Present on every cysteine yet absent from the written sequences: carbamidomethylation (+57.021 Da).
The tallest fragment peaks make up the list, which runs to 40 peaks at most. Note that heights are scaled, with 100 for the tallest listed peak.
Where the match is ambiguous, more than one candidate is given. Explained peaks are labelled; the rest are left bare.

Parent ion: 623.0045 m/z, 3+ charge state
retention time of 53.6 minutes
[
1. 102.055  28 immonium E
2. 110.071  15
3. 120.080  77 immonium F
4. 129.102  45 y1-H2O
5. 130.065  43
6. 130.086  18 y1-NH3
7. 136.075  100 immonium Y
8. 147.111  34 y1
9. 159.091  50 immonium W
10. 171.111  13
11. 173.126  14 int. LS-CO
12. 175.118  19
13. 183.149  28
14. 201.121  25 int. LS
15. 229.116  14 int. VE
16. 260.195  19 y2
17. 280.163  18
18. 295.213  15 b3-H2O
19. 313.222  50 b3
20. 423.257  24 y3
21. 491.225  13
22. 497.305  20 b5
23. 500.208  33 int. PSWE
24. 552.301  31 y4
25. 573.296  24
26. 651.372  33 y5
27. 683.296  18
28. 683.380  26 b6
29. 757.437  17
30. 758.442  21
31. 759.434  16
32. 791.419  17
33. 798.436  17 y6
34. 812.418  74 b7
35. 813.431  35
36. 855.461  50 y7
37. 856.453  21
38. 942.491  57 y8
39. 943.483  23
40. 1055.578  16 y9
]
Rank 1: KAIPSWELSGFVEYIK, confident
Calculated mass: 1865.9927 Da; Mass error: -0.6 ppm; Matched intensity: 72%; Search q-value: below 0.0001; Neutral mass: 1865.992 Da; Stretches of unproven order: K1-I3, P4-S5

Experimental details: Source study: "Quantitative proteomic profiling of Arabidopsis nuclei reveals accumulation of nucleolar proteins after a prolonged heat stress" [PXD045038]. Source organism: Arabidopsis thaliana. Sample details: strain: Col-0; material: seedling nuclei; time: 15-day-old seedlings; medium: MS medium with 1% sucrose; extract: nuclear protein extract. Enzyme used for proteolysis: trypsin. For these measurements the instrument was Q Exactive Plus.